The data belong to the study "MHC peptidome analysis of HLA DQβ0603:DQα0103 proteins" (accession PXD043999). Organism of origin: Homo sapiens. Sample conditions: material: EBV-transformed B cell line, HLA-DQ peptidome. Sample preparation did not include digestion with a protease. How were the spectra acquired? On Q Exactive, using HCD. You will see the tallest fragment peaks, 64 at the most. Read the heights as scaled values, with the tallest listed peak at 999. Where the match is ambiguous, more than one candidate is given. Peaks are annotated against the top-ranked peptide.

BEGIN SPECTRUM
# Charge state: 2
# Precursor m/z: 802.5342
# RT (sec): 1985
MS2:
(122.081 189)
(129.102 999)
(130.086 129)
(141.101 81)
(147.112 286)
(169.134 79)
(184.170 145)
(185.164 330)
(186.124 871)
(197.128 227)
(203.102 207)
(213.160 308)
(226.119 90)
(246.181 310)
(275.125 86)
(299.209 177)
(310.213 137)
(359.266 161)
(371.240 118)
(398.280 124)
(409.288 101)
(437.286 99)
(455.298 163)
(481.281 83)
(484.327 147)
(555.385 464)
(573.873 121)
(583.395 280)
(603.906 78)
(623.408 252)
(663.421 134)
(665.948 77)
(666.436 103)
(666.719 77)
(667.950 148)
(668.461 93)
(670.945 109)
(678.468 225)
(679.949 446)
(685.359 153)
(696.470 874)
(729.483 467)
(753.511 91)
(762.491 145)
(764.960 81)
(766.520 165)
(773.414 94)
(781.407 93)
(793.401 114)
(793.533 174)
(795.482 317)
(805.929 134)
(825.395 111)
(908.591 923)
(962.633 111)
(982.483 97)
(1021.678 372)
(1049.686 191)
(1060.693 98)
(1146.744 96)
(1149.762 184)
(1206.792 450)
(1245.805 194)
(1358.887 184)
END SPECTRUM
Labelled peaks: y1-H2O = 129.102 | y1-NH3 = 130.086 | y1 = 147.112 | int. PV-CO = 169.134 | a2 = 185.164 | int. GK = 186.124 | int. PV = 197.128 | b2 = 213.160 | int. QP = 226.119 | y2 = 246.181 | int. LGK = 299.209 | int. PVI = 310.213 | y3 = 359.266 | int. GKGK = 371.240 | b4 = 398.280 | b5-H2O = 437.286 | b5 = 455.298 | y5 = 555.385 | b11^2 = 573.873 | b6 = 583.395 | y11^2 = 603.906 | b12^2 = 623.408 | int. PKQPVI = 663.421 | y12^2 = 667.950 | b13-H2O^2 = 670.945 | b7-H2O = 678.468 | b13^2 = 679.949 | b7 = 696.470 | b14^2 = 729.483 | b8 = 793.533 | y8 = 908.591 | y9 = 1021.678 | b10 = 1049.686 | b11 = 1146.744 | y10 = 1149.762 | y11 = 1206.792 | b12 = 1245.805 | b13 = 1358.887
Peptide: VLGKGKLPKQPVIVK - 99%
Chemical formula: C76H138N20O17
Monoisotopic mass: 1603.0549 Da
Intensity explained: 77%
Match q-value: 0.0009
Source protein: Large ribosomal subunit protein uL15 (RPL27A, P46776)
Protein's organism: Homo sapiens
Neutral mass: 1603.054 Da